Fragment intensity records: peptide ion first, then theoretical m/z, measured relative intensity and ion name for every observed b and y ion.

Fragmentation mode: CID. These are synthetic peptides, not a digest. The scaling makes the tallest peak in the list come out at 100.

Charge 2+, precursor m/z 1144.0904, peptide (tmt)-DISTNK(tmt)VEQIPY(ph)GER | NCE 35
<peaks>
345.197,5.00 (b1)
361.183,2.00 (y3)
458.281,7.00 (b2)
545.313,3.00 (b3)
585.763,2.00 (y9(2+))
604.213,8.00 (y4)
646.361,2.00 (b4)
673.390,1.00 (b8(2+))
701.265,64.99 (y5)
737.419,4.00 (b9(2+))
760.404,8.00 (b5)
764.392,3.00 (y10(2+))
793.961,2.00 (b10(2+))
814.349,14.00 (y6)
871.937,3.00 (y12(2+))
915.453,9.00 (y13(2+))
942.408,2.00 (y7)
964.003,7.00 (b12(2+))
971.995,100.00 (y14(2+))
992.513,1.00 (b13(2+))
1057.035,18.01 (b14(2+))
1071.451,14.00 (y8)
1117.662,17.00 (b6)
1170.519,9.00 (y9)
1216.730,17.00 (b7)
1345.773,27.00 (b8)
1473.831,24.00 (b9)
1527.777,4.00 (y10)
1586.915,71.00 (b10)
1641.820,3.00 (y11)
1683.968,1.00 (b11)
1742.868,2.00 (y12)
1829.900,5.00 (y13)
1926.998,2.00 (b12)
1942.984,8.00 (y14)
</peaks>

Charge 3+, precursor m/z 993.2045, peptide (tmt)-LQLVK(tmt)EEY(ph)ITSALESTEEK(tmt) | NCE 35
<peaks>
317.684,2.00 (y3(2+))
343.254,12.00 (b1)
376.276,40.99 (y1)
471.313,9.00 (b2)
476.245,4.00 (y6(2+))
505.318,20.00 (y2)
520.865,8.00 (b5(2+))
532.787,2.00 (y7(2+))
584.397,15.00 (b3)
585.387,18.99 (b6(2+))
611.822,6.00 (y9(2+))
634.361,22.00 (y3)
649.908,38.99 (b7(2+))
662.346,6.00 (y10(2+))
683.465,17.00 (b4)
718.888,12.00 (y11(2+))
735.409,28.00 (y4)
771.423,34.01 (b8(2+))
822.441,68.02 (y5)
827.965,75.98 (b9(2+))
840.403,7.00 (y12(2+))
878.489,32.01 (b10(2+))
904.924,27.00 (y13(2+))
922.005,26.00 (b11(2+))
951.483,79.98 (y6)
957.523,46.00 (b12(2+))
969.445,25.00 (y14(2+))
1014.065,42.99 (b13(2+))
1040.723,5.00 (b5)
1064.567,42.99 (y7)
1078.586,100.00 (b14(2+))
1122.102,6.00 (b15(2+))
1135.604,18.99 (y8)
1148.074,15.00 (y15(2+))
1169.766,5.00 (b6)
1172.626,4.00 (b16(2+))
1197.608,12.00 (y16(2+))
1222.636,31.01 (y9)
1237.148,31.01 (b17(2+))
1254.150,10.00 (y17(2+))
1298.808,5.00 (b7)
1301.669,31.01 (b18(2+))
1318.180,2.00 (y18(2+))
1323.684,32.01 (y10)
1436.768,8.00 (y11)
1541.838,2.00 (b8)
1654.922,3.00 (b9)
1679.798,4.00 (y12)
1755.970,3.00 (b10)
1808.840,3.00 (y13)
</peaks>

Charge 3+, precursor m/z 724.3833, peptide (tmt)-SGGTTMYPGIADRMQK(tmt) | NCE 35
<peaks>
317.202,7.69 (b1)
376.276,100.00 (y1)
396.242,84.62 (y4(2+))
431.245,7.69 (b3)
453.755,7.69 (y5(2+))
489.274,23.07 (y6(2+))
504.334,23.07 (y2)
532.293,23.07 (b4)
545.816,15.38 (y7(2+))
574.326,15.38 (y8(2+))
622.853,53.86 (y9(2+))
633.341,38.45 (b5)
635.375,38.45 (y3)
704.384,76.90 (y10(2+))
764.381,61.52 (b6)
768.888,23.07 (b13(2+))
769.905,30.76 (y11(2+))
791.476,23.07 (y4)
820.429,23.07 (y12(2+))
834.408,15.38 (b14(2+))
870.952,15.38 (y13(2+))
898.437,38.45 (b15(2+))
899.463,38.45 (y14(2+))
906.503,23.07 (y5)
927.444,84.62 (b7)
927.974,76.90 (y15(2+))
977.540,15.38 (y6)
1081.519,7.69 (b9)
1090.624,15.38 (y7)
1147.646,15.38 (y8)
1194.603,7.69 (b10)
1244.698,23.07 (y9)
1380.667,30.76 (b12)
</peaks>

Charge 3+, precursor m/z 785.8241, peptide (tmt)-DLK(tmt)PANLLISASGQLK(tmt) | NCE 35
<peaks>
345.197,5.00 (b1)
376.276,18.01 (y1)
408.273,6.00 (b3(2+))
458.281,2.00 (b2)
489.360,17.00 (y2)
492.318,3.00 (b5(2+))
516.816,1.00 (y8(2+))
549.340,23.00 (b6(2+))
605.882,42.99 (b7(2+))
617.418,10.00 (y3)
662.424,100.00 (b8(2+))
674.440,37.01 (y4)
718.966,70.02 (b9(2+))
761.472,43.99 (y5)
762.482,40.99 (b10(2+))
770.967,1.00 (y13(2+))
798.000,8.00 (b11(2+))
815.539,7.00 (b3)
832.509,29.00 (y6)
841.516,22.00 (b12(2+))
870.027,6.00 (b13(2+))
919.541,52.98 (y7)
934.056,16.00 (b14(2+))
949.596,2.00 (y14(2+))
983.629,1.00 (b5)
990.598,14.00 (b15(2+))
1006.138,3.00 (y15(2+))
1032.625,25.00 (y8)
1097.672,1.00 (b6)
1145.709,7.00 (y9)
1210.756,2.00 (b7)
1323.840,3.00 (b8)
1436.924,3.00 (b9)
1540.926,2.00 (y13)
</peaks>

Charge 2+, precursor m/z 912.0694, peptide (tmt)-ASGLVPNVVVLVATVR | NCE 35
<peaks>
301.207,3.00 (b1)
388.239,5.00 (b2)
445.261,16.00 (b3)
446.272,4.00 (y4)
545.341,2.00 (y5)
558.345,48.00 (b4)
657.413,52.98 (b5)
658.425,13.00 (y6)
689.943,1.00 (y13(2+))
754.466,1.00 (b6)
757.493,5.00 (y7)
761.969,1.00 (y15(2+))
856.561,9.00 (y8)
868.509,6.00 (b7)
955.630,2.00 (y9)
967.577,4.00 (b8)
1066.646,4.00 (b9)
1069.673,3.00 (y10)
1165.714,4.00 (b10)
1166.726,100.00 (y11)
1265.794,15.00 (y12)
1278.798,2.00 (b11)
1377.867,3.00 (b12)
1378.878,4.00 (y13)
1435.900,5.00 (y14)
1448.904,1.00 (b13)
1522.932,8.00 (y15)
</peaks>

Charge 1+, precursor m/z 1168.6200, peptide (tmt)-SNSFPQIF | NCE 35
<peaks>
431.245,11.11 (b2)
504.282,5.55 (y4)
518.277,27.78 (b3)
665.346,100.00 (b4)
762.398,6.67 (b5)
890.457,36.67 (b6)
1003.541,36.67 (b7)
</peaks>

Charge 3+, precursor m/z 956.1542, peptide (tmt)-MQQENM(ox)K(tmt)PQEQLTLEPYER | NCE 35
<peaks>
564.278,100.00 (y4)
682.857,25.00 (b7(2+))
693.320,25.00 (y5)
806.404,12.50 (y6)
860.413,25.00 (b5)
907.452,37.50 (y7)
923.963,37.50 (b11(2+))
930.507,50.00 (y13(2+))
980.505,12.50 (b12(2+))
1020.536,12.50 (y8)
1061.046,25.00 (y15(2+))
1087.571,25.00 (b14(2+))
1148.595,25.00 (y9)
1152.092,75.00 (b15(2+))
1346.672,37.50 (b18(2+))
1502.749,50.00 (y12)
</peaks>

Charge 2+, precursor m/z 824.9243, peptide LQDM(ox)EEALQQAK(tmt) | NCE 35
<peaks>
376.276,15.00 (y1)
504.212,22.00 (b4)
633.255,22.00 (b5)
646.840,3.00 (y9(2+))
704.353,2.00 (y10(2+))
762.297,79.98 (b6)
768.382,1.00 (y11(2+))
816.514,31.01 (y5)
887.551,100.00 (y6)
1016.594,20.00 (y7)
1145.636,26.00 (y8)
1273.573,14.00 (b11)
1292.672,3.00 (y9)
</peaks>

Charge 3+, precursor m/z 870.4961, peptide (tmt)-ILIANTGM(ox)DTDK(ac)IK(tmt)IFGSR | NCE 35
<peaks>
343.254,1.00 (b1)
456.338,1.00 (b2)
569.422,2.00 (b3)
610.390,9.00 (y8(2+))
640.460,1.00 (b4)
718.427,8.00 (y10(2+))
754.502,1.00 (b5)
849.458,100.00 (y12(2+))
855.550,2.00 (b6)
1021.033,2.00 (y16(2+))
1077.575,1.00 (y17(2+))
1134.117,3.00 (y18(2+))
1174.634,1.00 (b9)
</peaks>

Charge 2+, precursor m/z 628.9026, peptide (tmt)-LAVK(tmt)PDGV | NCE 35
<peaks>
343.254,4.00 (b1)
414.291,3.00 (b2)
422.260,1.00 (y6(2+))
435.812,13.00 (b4(2+))
513.360,3.00 (b3)
541.852,100.00 (b6(2+))
570.363,3.00 (b7(2+))
744.445,3.00 (y5)
843.514,2.00 (y6)
870.618,2.00 (b4)
914.551,5.00 (y7)
</peaks>

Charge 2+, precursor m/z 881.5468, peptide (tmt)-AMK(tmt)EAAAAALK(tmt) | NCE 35
<peaks>
301.207,12.00 (b1)
376.276,99.02 (y1)
432.248,15.00 (b2)
487.298,2.00 (y8(2+))
489.360,68.99 (y2)
495.296,6.00 (b5(2+))
530.815,14.00 (b6(2+))
560.397,64.99 (y3)
566.333,30.00 (b7(2+))
601.852,46.00 (b8(2+))
631.434,58.98 (y4)
637.371,85.99 (b9(2+))
665.927,28.00 (y9(2+))
693.913,24.00 (b10(2+))
702.471,73.00 (y5)
731.447,98.00 (y10(2+))
773.508,50.00 (y6)
789.506,52.98 (b3)
844.545,100.00 (y7)
918.548,83.98 (b4)
973.588,62.99 (y8)
989.585,54.98 (b5)
1060.623,73.00 (b6)
1131.660,87.99 (b7)
1202.697,83.98 (b8)
1273.734,99.02 (b9)
1330.846,21.00 (y9)
1386.818,96.00 (b10)
1461.886,21.00 (y10)
</peaks>